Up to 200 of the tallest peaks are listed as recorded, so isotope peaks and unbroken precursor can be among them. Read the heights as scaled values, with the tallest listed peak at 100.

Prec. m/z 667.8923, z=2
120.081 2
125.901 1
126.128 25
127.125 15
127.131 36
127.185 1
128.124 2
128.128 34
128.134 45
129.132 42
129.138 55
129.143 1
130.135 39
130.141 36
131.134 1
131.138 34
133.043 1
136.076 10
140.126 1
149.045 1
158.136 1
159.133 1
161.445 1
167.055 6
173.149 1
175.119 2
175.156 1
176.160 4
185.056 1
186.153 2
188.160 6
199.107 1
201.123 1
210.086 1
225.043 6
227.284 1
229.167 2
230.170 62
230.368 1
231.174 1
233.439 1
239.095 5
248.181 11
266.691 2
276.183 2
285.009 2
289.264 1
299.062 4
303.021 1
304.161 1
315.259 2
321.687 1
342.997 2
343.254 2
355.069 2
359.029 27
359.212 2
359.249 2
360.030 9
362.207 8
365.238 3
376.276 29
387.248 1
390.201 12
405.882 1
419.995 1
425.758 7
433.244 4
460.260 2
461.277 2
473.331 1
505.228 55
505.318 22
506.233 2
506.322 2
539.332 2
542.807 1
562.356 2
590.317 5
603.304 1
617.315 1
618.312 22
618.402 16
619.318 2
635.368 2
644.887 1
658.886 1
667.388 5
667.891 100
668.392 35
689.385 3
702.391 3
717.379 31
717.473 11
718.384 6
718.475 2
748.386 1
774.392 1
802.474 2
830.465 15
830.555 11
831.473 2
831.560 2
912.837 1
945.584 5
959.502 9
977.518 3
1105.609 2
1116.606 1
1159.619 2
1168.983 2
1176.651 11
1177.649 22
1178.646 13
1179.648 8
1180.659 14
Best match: (+229.16)-C(+57.02)DIVIEK(+229.16) (0.99)
Modified residues: a TMT 6/10/11-plex tag on the N-terminus, carbamidomethylation on C1 and a TMT 6/10/11-plex tag on K7
Theoretical neutral mass: 1333.7681 Da
Mass error: +1.4 ppm
Intensity explained: 77%
Bonds covered: 6 of 6
Observed mass: 1333.770 Da
Explained peaks: 667.891 precursor^2, 230.170 cleaved tag, 129.138 reporter ion, 505.228 b2, 128.134 reporter ion, 129.132 reporter ion, 130.135 reporter ion, 127.131 reporter ion, 130.141 reporter ion, 668.392 precursor^2 iso1, 128.128 reporter ion, 131.138 reporter ion, 717.379 b4, 376.276 y1, 126.128 reporter ion, 505.318 y2, 618.312 b3, 618.402 y3, 127.125 reporter ion, 830.465 b5, 390.201 b1, 830.555 y5, 717.473 y4, 959.502 b6, 362.207 a1, 718.384 b4 iso1, 945.584 y6, 590.317 a3, 689.385 a4, 718.475 y4 iso1, 506.233 b2 iso1, 506.322 y2 iso1, 831.473 b5 iso1, 619.318 b3 iso1, 359.249 y1-NH3, 802.474 a5, 831.560 y5 iso1, 128.124 reporter ion, 658.886 precursor-H2O^2, 231.174 cleaved tag iso1, 131.134 reporter ion, 129.143 reporter ion, 133.043 immonium C(cam)

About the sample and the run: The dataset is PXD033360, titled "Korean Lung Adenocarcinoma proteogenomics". In terms of species, the sample is from Homo sapiens. Sample details: material: lung tissue; clinical group: never-smoker lung adenocarcinoma without EGFR or ALK alteration; extract: tryptic peptides, high-pH reversed-phase fraction, global proteome; fraction: 13. Digestion: trypsin. Mass spectrometer Q Exactive, fragmentation HCD.